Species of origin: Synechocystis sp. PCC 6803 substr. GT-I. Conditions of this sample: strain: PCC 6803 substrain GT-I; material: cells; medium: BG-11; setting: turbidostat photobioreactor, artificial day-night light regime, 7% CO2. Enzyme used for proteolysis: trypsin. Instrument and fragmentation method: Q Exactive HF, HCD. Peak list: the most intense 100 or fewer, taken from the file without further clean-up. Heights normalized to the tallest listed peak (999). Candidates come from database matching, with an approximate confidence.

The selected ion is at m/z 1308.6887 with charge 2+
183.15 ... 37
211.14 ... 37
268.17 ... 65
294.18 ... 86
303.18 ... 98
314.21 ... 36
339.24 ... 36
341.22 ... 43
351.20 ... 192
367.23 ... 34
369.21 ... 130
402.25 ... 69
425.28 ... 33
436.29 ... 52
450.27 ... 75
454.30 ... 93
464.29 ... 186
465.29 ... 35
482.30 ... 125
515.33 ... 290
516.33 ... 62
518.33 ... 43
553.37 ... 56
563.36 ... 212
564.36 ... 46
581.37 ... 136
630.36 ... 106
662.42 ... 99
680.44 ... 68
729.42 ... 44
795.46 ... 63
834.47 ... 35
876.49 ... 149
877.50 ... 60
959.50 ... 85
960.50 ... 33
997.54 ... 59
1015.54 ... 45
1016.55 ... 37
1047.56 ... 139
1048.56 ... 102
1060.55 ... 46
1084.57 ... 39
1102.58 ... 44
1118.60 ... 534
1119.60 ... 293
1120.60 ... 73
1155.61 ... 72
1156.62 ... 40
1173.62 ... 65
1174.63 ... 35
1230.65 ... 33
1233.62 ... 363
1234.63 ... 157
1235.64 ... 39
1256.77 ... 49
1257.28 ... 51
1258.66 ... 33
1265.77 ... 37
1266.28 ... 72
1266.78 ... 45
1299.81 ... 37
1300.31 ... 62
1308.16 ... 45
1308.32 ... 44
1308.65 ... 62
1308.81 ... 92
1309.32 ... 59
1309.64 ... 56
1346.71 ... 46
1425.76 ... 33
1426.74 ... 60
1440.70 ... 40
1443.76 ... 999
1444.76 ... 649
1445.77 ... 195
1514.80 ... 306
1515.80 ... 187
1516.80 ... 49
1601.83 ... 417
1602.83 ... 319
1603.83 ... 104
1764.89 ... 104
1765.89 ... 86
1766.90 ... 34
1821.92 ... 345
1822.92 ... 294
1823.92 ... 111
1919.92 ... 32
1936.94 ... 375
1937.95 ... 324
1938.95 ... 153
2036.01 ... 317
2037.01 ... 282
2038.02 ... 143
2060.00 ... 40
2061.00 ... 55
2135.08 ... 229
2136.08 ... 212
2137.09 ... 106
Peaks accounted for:
- internal PL-CO, 183.15
- internal PL, 211.14
- b3, 268.17
- y2, 303.18
- internal TIV, 314.21
- a4, 341.22
- b4-H2O, 351.20
- b4, 369.21
- y3, 402.25
- internal PLTI, 425.28
- a5, 454.30
- b5-H2O, 464.29
- b5-H2O M+1, 465.29
- b5, 482.30
- y4, 515.33
- y4 M+1, 516.33
- a6, 553.37
- b6-H2O, 563.36
- b6-H2O M+1, 564.36
- b6, 581.37
- y5, 630.36
- b7-H2O, 662.42
- b7, 680.44
- y6, 729.42
- b8, 795.46
- b9-H2O, 834.47
- y7, 876.49
- y7 M+1, 877.50
- b10-H2O, 997.54
- b10, 1015.54
- b10 M+1, 1016.55
- y9, 1047.56
- y9 M+1, 1048.56
- b11-H2O, 1084.57
- b11, 1102.58
- y10, 1118.60
- y10 M+1, 1119.60
- y10 M+2, 1120.60
- b12-H2O, 1155.61
- b12-H2O M+1, 1156.62
- b12, 1173.62
- b12 M+1, 1174.63
- y11, 1233.62
- y11 M+1, 1234.63
- y11 M+2, 1235.64
- y12, 1346.71
- y13-H2O, 1425.76
- y13-NH3, 1426.74
- y13, 1443.76
- y13 M+1, 1444.76
- y13 M+2, 1445.77
- y14, 1514.80
- y14 M+1, 1515.80
- y14 M+2, 1516.80
- y15, 1601.83
- y15 M+1, 1602.83
- y15 M+2, 1603.83
- y16, 1764.89
- y16 M+1, 1765.89
- y16 M+2, 1766.90
- y17, 1821.92
- y17 M+1, 1822.92
- y17 M+2, 1823.92
- y18-NH3, 1919.92
- y18, 1936.94
- y18 M+1, 1937.95
- y18 M+2, 1938.95
- y19, 2036.01
- y19 M+1, 2037.01
- y19 M+2, 2038.02
- y20, 2135.08
- y20 M+1, 2136.08
- y20 M+2, 2137.09
Peptide: GPLTIVVDGYSAPIN[Deamidated]AGNFVDLVQR
Confidence in the match: confident, 99%
Close rivals: nothing close
Modified residues: deamidation on N15
Chemical formula: C118H186N30O37
Calculated monoisotopic mass: 2615.3595 Da
Precursor mass error: +1.3 ppm
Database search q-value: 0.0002
Neutral mass: 2615.363 Da